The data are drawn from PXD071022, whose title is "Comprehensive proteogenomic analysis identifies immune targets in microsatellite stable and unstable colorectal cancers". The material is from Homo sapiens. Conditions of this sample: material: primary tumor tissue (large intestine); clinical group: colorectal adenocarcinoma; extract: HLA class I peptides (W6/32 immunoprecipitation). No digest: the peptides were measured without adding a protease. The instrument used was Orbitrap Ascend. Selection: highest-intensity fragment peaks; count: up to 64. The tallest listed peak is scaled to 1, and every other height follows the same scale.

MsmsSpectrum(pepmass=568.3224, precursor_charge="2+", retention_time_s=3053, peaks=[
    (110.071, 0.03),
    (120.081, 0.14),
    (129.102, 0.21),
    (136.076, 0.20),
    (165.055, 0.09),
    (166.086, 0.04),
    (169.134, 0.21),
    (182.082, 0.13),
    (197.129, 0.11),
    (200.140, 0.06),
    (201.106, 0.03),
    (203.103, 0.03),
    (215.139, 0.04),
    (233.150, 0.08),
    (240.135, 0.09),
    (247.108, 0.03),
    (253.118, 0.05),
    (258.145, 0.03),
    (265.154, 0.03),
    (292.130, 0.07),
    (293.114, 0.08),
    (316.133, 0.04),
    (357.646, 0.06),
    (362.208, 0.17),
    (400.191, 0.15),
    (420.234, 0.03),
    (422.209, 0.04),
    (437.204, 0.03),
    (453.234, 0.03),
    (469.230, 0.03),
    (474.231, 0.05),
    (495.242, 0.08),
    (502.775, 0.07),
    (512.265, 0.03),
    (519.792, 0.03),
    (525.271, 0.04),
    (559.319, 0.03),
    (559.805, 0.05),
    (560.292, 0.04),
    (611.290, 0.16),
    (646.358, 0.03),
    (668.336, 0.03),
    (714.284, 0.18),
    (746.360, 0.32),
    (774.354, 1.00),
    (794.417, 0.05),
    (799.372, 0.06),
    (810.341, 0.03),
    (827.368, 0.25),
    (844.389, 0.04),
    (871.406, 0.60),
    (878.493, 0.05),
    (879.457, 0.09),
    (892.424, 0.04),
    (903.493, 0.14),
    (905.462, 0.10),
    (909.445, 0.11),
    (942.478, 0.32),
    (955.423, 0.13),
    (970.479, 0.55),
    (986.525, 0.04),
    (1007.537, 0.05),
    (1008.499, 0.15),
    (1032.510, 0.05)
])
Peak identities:
120.081: immonium F
903.493: b7
240.135: b2-H2O
233.150: y2
502.775: b8++
559.805: precursor-NH3++
1007.537: y8
878.493: y7
215.139: y2-H2O
986.525: b8-H2O
559.319: precursor-H2O++
258.145: b2
646.358: b5
Best hit: KEFLQEKTL [0.90]
Modified residues: none
Calculated mass: 1134.6285 Da
Explained intensity: 11%
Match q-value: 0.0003
Protein's organism: Homo sapiens
Precursor neutral mass: 1134.630 Da
Stretches of unproven order: F3-Q5, E6-K7